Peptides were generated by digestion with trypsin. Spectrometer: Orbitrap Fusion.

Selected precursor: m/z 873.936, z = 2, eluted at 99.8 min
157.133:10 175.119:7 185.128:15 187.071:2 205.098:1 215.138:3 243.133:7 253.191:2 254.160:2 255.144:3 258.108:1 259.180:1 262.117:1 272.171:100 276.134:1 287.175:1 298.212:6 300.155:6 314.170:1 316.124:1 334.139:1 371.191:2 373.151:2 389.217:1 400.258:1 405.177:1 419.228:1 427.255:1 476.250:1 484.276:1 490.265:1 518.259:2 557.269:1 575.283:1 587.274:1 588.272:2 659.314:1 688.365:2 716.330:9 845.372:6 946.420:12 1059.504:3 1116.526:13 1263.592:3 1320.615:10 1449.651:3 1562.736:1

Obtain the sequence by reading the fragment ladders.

Precursor (2+) at m/z 873.936: neutral mass 1745.857 Da.

Beginning at water plus a proton (19.018), read the y ions from the C-terminus:
y1 175.119: +156.101 = R
y2 272.171: +97.052 = P
y(n) 588.272: +316.101 = a stretch that the mass alone does not identify
y(n) 659.314: +71.042 = A
y(n) 716.330: +57.016 = G
y(n) 845.372: +129.042 = E
y(n) 946.420: +101.048 = T
y(n) 1059.504: +113.084 = L/I
y(n) 1116.526: +57.022 = G
y(n) 1263.592: +147.066 = F
y(n) 1320.615: +57.023 = G
y(n) 1449.651: +129.036 = E
y(n) 1562.736: +113.085 = L/I
Gap from the last y ion to MH+: 184.13 = perhaps A + L/I (order unknown)

Take a proton (1.007) as the start and read the b series from the N-terminus:
b2 185.128: +184.121 = perhaps A + L/I (order unknown)
b3 298.212: +113.084 = L/I
b4 427.255: +129.043 = E
b5 484.276: +57.021 = G
b7 688.365: +204.089 = perhaps F + G (order unknown)

Sequence with mass gaps: <184.121>LEGFGLTEGA<316.101>PR. Each L may be isoleucine.

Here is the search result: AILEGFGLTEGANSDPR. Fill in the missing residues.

Gap 184.121 -> AI (184.121)
Gap 316.101 -> NSD (316.102)
Whole peptide: calculated 1745.858 Da, measured 1745.857.

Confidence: 0.99
Assignments: 157.13 = a2, 175.12 = y1, 185.13 = b2, 187.07 = int(EG), 205.10 = int(GF), 215.14 = int(LT), 243.13 = int(LE), 254.16 = y2-H2O, 255.14 = y2-NH3, 258.11 = int(EGA), 262.12 = int(GFG), 272.17 = y2, 298.21 = b3, 300.16 = int(LEG), 334.14 = int(EGF), 419.23 = int(FGLT), 427.26 = b4, 484.28 = b5, 588.27 = y5, 659.31 = y6, 688.37 = b7, 716.33 = y7, 845.37 = y8, 946.42 = y9, 1059.50 = y10, 1116.53 = y11, 1263.59 = y12, 1320.62 = y13, 1449.65 = y14, 1562.74 = y15